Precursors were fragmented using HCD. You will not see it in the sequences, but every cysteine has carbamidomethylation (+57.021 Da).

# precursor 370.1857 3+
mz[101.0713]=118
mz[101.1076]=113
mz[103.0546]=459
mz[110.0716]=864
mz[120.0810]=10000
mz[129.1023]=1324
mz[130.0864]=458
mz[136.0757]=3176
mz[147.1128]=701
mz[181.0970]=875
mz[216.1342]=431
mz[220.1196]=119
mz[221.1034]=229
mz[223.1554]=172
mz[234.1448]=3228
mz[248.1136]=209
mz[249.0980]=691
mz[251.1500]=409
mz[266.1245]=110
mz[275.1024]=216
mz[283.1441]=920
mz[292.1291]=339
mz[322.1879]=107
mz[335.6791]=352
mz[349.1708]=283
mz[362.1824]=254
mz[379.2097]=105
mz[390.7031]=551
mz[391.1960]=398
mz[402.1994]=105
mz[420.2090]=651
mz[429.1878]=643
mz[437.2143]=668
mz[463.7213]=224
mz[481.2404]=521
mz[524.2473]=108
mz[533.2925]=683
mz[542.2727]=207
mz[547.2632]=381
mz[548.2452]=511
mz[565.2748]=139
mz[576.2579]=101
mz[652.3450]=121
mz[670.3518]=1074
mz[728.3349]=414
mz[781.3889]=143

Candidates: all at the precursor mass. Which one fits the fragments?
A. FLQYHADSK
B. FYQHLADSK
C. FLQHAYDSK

The peptide is FYQHLADSK (B).

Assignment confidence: high
Marked peaks:
- immonium F, 120.08
- y2, 234.14
- immonium Y, 136.08
- y1-H2O, 129.10
- y6, 670.35
- a2, 283.14
- immonium H, 110.07
- y1, 147.11
- y5, 533.29
- int(HLAD), 437.21
- y4, 420.21
- int(YQH), 429.19
- y7-H2O++, 390.70
- y8++, 481.24
- y1-NH3, 130.09
- y2-H2O, 216.13
- int(HL), 251.15
- y7-NH3++, 391.20
- y6++, 335.68
- int(YQ), 292.13
- y3, 349.17
- int(YQHL), 542.27
- int(HL-CO), 223.16
- y7-NH3, 781.39
- y6-H2O, 652.35
- immonium Q, 101.07
- immonium K, 101.11
- int(QH), 266.12
- int(HLA), 322.19
- y4-H2O, 402.20
- int(QHL), 379.21
- b4, 576.26